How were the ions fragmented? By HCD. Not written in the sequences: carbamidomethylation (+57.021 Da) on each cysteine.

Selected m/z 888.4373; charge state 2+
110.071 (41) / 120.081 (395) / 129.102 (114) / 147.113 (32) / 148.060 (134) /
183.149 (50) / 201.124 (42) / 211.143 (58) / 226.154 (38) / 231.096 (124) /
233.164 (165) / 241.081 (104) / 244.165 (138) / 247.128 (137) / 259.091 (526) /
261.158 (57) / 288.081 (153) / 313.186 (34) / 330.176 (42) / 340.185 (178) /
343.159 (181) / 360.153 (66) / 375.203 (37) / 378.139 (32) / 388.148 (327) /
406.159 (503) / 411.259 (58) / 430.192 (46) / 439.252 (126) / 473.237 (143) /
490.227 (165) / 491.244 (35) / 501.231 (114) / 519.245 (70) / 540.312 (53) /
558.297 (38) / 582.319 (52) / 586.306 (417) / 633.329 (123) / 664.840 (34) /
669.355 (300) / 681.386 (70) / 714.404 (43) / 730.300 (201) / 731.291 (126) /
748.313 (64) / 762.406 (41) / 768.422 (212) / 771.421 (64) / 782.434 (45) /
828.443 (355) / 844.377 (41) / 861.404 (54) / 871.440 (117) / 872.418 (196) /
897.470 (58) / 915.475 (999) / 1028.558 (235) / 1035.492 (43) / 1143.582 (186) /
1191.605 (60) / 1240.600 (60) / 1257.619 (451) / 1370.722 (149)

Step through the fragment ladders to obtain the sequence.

The neutral mass of the precursor (m/z 888.4373, 2+) is 1774.860 Da.

y ladder from the C-terminus, baseline water + proton = 19.018:
y1 148.060: +129.042 = E
y2 247.128: +99.068 = V
y 586.306: +339.178 = a stretch of undetermined residues
y 714.404: +128.098 = K
y 771.421: +57.017 = G
y 828.443: +57.022 = G
y 915.475: +87.032 = S
y 1028.558: +113.083 = L/I
y 1143.582: +115.024 = D
y 1257.619: +114.037 = N
y 1370.722: +113.103 = L/I
Gap from the last y ion to MH+: 405.15 = a stretch of undetermined residues

The b ladder begins at 1.007 (a proton) and is read from the N-terminus:
b2 259.091: +258.084 = maybe E + E
b3 406.159: +147.068 = F
b4 519.245: +113.086 = L/I
b6 748.313: +229.068 = tentatively D + N, order unknown
b7 861.404: +113.091 = L/I

So far the sequence reads [gap 258.084]FLNDLSGGK[gap 339.178]VE, with masses in place of the unread parts. Mass does not tell L from I, so L stands for either.

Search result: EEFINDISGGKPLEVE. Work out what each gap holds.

258.084: EE, 258.085 by calculation
339.178: PLE, 339.179 by calculation
Calculated mass 1774.863 Da; observed 1774.860 Da.

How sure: 0.99
Annotation: [(915.48, "y(9)"), (259.09, "b(2)"), (406.16, "b(3)"), (1257.62, "y(12)"), (586.31, "y(5)"), (120.08, "Imm-F"), (828.44, "y(8)"), (388.15, "b(3)-H2O"), (1028.56, "y(10)"), (730.30, "b(6)-H2O"), (1143.58, "y(11)"), (343.16, "IND internal"), (340.19, "PLE internal"), (233.16, "FI-CO internal"), (490.23, "FIND internal"), (1370.72, "y(13)"), (247.13, "y(2)"), (148.06, "y(1)"), (439.25, "PLEV internal"), (731.29, "b(6)-NH3"), (231.10, "a(2)"), (501.23, "b(4)-H2O"), (241.08, "b(2)-H2O"), (519.25, "b(4)"), (771.42, "y(7)"), (748.31, "b(6)"), (1240.60, "y(12)-NH3"), (211.14, "PL internal"), (897.47, "y(9)-H2O"), (261.16, "FI internal"), (861.40, "b(7)"), (183.15, "PL-CO internal"), (430.19, "NDIS internal"), (714.40, "y(6)"), (201.12, "IS internal"), (330.18, "SGGK internal"), (844.38, "b(7)-NH3"), (226.15, "KP internal"), (375.20, "FIN internal")]